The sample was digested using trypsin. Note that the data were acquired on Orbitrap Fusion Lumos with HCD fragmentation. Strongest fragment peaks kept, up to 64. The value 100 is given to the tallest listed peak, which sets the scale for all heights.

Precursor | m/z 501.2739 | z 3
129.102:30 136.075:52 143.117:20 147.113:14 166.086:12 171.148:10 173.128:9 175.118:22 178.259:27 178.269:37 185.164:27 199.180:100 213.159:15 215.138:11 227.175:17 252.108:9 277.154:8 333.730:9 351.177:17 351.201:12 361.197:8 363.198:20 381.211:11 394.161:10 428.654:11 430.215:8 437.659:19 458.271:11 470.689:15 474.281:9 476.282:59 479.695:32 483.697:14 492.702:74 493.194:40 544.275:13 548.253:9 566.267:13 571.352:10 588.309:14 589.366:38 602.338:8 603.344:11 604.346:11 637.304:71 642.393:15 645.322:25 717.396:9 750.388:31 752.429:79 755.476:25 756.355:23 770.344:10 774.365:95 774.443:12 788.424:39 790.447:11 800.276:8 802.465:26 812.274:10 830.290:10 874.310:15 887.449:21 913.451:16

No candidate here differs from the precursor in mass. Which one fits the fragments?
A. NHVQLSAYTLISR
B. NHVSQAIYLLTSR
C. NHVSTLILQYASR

B: NHVSQAIYLLTSR. Matching b and y ions: 7 for A, 11 for B and 3 for C.

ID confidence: high
What each peak is: 175.118 y1, 363.198 y3, 476.282 y4, 589.366 y5, 752.429 y6, 252.108 b2, 351.177 b3, 566.267 b5, 637.304 b6, 750.388 b7, 913.451 b8, 458.271 y4-H2O, 571.352 y5-H2O, 548.253 b5-H2O, 136.075 Y immonium
Another precursor seems to contribute: LIETYFSK, 2+, precursor 500.77. Ions: 147.113 y1, 227.175 b2, 381.211 y3, 544.275 y4, 645.322 y5, 774.365 y6, 887.449 y7